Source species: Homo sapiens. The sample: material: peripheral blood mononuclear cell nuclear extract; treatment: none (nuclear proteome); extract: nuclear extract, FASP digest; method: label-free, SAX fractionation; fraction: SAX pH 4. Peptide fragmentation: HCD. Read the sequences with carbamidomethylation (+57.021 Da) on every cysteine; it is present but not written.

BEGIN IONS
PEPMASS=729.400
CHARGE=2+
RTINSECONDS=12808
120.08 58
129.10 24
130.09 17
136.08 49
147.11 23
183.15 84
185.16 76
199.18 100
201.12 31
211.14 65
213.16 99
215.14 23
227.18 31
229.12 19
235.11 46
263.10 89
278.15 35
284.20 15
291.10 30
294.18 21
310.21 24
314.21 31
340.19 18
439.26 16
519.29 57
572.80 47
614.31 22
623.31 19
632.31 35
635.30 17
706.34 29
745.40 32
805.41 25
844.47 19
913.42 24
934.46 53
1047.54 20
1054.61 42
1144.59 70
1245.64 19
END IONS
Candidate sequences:
1. VLTPIEVAIEDMK | near certain, 99%
Monoisotopic mass: 1456.7847 Da | Explained intensity: 43% | Backbone bonds with an ion: 9 of 12 | Protein: Dedicator of cytokinesis protein 8 (DOCK8, Q8NF50)
Fragment annotation: {"147.11": "y(1)", "278.15": "y(2)", "635.30": "y(5)", "706.34": "y(6)", "805.41": "y(7)", "934.46": "y(8)", "1047.54": "y(9)", "1144.59": "y(10)", "572.80": "y(10)^2+", "1245.64": "y(11)", "623.31": "y(11)^2+", "213.16": "b(2)", "314.21": "b(3)", "129.10": "y(1)-H2O", "130.09": "y(1)-NH3", "614.31": "y(11)-H2O^2+", "185.16": "a(2)", "284.20": "int. VAI", "340.19": "int. PIE", "439.26": "int. PIEV"}